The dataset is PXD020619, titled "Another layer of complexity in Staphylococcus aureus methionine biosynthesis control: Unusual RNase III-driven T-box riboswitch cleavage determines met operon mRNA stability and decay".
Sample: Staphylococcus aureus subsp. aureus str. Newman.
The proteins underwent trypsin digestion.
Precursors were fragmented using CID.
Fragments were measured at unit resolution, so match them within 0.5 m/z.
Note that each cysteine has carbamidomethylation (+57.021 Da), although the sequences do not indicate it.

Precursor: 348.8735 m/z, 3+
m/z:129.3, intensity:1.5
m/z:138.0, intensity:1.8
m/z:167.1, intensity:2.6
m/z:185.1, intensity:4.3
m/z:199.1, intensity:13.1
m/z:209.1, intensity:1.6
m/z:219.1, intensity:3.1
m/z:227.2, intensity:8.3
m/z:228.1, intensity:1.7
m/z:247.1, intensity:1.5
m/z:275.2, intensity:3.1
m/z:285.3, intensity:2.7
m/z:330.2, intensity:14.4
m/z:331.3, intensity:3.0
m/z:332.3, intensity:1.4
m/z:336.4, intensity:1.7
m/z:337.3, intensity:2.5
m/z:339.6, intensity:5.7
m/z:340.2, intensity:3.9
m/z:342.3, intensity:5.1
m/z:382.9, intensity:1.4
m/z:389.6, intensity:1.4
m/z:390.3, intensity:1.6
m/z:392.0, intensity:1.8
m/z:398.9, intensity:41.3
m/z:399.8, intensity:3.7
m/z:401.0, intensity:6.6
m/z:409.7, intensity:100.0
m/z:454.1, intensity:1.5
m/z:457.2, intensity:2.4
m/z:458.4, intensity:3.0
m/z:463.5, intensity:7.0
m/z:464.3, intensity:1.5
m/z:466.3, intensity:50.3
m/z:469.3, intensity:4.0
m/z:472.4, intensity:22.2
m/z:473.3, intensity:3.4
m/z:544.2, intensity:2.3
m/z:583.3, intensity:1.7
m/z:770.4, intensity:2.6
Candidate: ILR(+10)R(+10)DADR(+10)
Chance of being right: 70%
Alternatives: ILGNGSLDKK, probability 15%
Neutral mass: 1043.599 Da
What each peak is (top candidate): 167.1 -> y1-H2O, 185.1 -> y1, 199.1 -> a2, 227.2 -> b2, 409.7 -> y6^2, 466.3 -> y7^2, 469.3 -> y4-NH3